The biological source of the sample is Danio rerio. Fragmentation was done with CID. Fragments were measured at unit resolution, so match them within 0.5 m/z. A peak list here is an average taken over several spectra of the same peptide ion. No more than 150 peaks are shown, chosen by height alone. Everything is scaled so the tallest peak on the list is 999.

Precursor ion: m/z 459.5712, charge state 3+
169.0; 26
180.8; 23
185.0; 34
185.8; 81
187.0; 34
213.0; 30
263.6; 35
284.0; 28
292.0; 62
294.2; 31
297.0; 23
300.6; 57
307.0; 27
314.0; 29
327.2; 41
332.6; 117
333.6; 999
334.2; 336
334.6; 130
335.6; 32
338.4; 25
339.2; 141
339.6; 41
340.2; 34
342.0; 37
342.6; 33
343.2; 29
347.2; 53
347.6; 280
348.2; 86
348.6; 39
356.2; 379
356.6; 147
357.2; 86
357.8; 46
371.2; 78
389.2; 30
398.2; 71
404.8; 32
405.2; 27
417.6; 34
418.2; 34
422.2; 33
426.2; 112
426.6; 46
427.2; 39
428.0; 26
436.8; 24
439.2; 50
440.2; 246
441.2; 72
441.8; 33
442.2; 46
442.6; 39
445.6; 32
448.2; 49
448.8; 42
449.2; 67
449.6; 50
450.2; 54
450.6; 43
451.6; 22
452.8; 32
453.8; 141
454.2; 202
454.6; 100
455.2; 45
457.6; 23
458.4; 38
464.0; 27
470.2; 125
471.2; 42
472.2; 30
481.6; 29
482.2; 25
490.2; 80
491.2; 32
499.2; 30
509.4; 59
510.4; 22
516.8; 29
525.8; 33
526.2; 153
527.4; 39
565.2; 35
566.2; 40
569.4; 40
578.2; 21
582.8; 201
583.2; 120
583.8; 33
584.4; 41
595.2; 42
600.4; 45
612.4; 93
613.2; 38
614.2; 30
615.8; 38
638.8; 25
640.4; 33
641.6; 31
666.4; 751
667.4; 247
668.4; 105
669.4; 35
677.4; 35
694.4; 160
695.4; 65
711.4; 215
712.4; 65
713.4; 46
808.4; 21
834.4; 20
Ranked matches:
#1 LVNAQGQPVYC[+57.0215]K, probability 0.99
Chemical formula: C60H97N17O18S
Monoisotopic mass: 1375.6918 Da
Backbone bonds with an ion: 7 of 11
Protein match: Catalase (cat, Q9PT92)
Protein's organism: Danio rerio
Order not fixed by the main ion series: L1-V2, G6-Q7, Y10-K12
Fragment annotation: b3 (327.2), y5++ (333.6), b7++ (356.2), y7++ (426.2), parent-H2O+++ (453.8), b9++ (454.2), y3 (470.2), y3 13C (471.2), y8++ (490.2), b5 (526.2), y10++ (582.8), y5 (666.4), y5 13C (667.4), b7 (711.4), b7 13C (712.4), b8 (808.4)